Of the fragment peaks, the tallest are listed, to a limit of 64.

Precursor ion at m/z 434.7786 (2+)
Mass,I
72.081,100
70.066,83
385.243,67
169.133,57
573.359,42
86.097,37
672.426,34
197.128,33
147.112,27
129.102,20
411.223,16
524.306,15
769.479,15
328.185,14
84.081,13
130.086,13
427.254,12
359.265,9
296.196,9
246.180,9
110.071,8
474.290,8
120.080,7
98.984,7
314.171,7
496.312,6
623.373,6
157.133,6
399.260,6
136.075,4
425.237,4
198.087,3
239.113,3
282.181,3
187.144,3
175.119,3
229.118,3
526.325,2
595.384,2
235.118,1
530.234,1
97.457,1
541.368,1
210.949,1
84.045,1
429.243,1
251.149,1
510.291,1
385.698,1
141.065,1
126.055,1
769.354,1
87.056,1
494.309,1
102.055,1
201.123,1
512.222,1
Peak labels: 147.112 (y1 +K); 246.180 (y2 +V); 359.265 (y3 +L); 474.290 (y4 +D); 573.359 (y5 +V); 672.426 (y6 +V); 769.479 (y7 +P); 385.243 (y7++); 197.128 (b2 +VP); 296.196 (b3 +V); 510.291 (b5 +VD); 623.373 (b6 +L); 129.102 (y1-H2O); 130.086 (y1-NH3); 169.133 (a2); 595.384 (a6); 201.123 (internal DL-CO); 229.118 (internal DL); 314.171 (internal VVD); 328.185 (internal VDL); 411.223 (internal PVVD); 427.254 (internal VVDL); 524.306 (internal PVVDL); 70.066 (immonium P); 72.081 (immonium V); 84.081 (immonium K-NH3); 86.097 (immonium L/I)
Candidate peptides: {"VPVVDLVK": 0.99}
Mods: none; Monoisotopic mass: 867.5430 Da; Mass error: -0.4 ppm; Matched intensity: 88%; Organism: Aedes aegypti

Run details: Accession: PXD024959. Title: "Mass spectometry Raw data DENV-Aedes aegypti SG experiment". Species in the dataset: Aedes aegypti and Dengue virus. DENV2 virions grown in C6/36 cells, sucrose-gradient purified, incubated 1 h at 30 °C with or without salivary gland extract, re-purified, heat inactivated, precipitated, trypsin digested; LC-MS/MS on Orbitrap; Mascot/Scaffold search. The proteins had been digested by trypsin.